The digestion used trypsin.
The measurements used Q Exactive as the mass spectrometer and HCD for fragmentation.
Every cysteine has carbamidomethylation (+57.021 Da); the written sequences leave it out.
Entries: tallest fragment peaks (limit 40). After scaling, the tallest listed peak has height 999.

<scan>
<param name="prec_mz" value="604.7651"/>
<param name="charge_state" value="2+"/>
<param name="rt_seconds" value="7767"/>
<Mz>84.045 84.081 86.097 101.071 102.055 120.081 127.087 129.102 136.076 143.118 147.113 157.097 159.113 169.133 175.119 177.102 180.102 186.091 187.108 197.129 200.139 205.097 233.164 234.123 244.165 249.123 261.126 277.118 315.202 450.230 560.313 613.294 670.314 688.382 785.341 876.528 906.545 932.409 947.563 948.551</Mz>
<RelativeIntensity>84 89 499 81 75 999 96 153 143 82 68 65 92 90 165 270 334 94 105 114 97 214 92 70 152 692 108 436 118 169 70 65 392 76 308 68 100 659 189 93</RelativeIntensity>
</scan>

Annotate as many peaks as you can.
y1 (175.119) | y4 (450.230) | y5 (613.294) | y6 (670.314) | y7 (785.341) | y8 (932.409) | b2 (277.118) | a2 (249.123) | imm(E-H2O) (84.045) | imm(E) (102.055) | imm(F) (120.081) | imm(Y) (136.076)

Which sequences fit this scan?
FEFDGYSSTR
Confidence: 0.99
Alternative assignments: none in contention

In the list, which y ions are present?
y1, y4, y5, y6, y7 and y8.

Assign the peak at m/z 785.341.
mz=785.341; ion=y7; description=the last 7 residues (DGYSSTR), charge 1+

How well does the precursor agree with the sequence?
Calculated m/z 604.7646 implies an error of +0.9 ppm.

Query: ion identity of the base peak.
The peak at m/z 120.081 is imm(F): the immonium ion of phenylalanine.